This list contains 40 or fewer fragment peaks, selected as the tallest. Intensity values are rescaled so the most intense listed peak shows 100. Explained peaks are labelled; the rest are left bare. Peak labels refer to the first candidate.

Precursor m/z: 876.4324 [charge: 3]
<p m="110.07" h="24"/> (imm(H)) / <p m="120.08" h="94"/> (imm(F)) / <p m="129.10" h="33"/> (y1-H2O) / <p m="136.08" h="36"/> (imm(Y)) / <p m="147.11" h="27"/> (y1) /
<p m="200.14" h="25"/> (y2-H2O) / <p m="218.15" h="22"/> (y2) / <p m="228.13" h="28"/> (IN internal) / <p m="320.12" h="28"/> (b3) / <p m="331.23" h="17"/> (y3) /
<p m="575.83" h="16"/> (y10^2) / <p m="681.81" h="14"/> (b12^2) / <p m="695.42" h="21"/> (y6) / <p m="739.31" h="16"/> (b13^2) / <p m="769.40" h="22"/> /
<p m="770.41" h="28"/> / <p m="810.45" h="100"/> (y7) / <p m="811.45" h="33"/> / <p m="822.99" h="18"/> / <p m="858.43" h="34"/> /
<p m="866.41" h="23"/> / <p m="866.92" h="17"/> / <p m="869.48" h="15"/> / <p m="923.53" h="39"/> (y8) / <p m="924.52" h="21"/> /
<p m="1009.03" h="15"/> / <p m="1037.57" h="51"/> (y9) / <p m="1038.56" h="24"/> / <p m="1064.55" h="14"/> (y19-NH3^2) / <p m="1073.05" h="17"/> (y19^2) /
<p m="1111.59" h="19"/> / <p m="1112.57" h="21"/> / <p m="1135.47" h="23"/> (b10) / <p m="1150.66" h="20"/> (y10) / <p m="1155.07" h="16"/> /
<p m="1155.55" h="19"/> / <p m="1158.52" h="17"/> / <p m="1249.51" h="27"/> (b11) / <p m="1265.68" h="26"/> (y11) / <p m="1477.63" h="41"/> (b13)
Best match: GDFYESEHGINIDLNIN[+0.9840]NHLIAK (90%); alternatively GDFYESEHGINIDLNINN[+0.9840]HLIAK (5%)
Too few site-determining ions to place the modification firmly.
Calculated monoisotopic mass: 2626.2663 Da
Precursor error: +3.4 ppm
Intensity explained: 69%
Protein match: Protein SON (SON, P18583)
Location: 1521-1543
Precursor neutral mass: 2626.275 Da
Residues whose order the peaks leave open: G1-F3, E5-I10, N18-L20

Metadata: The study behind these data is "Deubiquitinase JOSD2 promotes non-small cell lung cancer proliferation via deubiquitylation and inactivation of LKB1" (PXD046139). Species sampled: Homo sapiens. The study asks how the deubiquitinase JOSD2 promotes non-small cell lung cancer growth, and it identifies LKB1 as a substrate whose kinase activity JOSD2 suppresses. The digest was prepared with trypsin. Instrument and fragmentation method: Q Exactive Plus, HCD.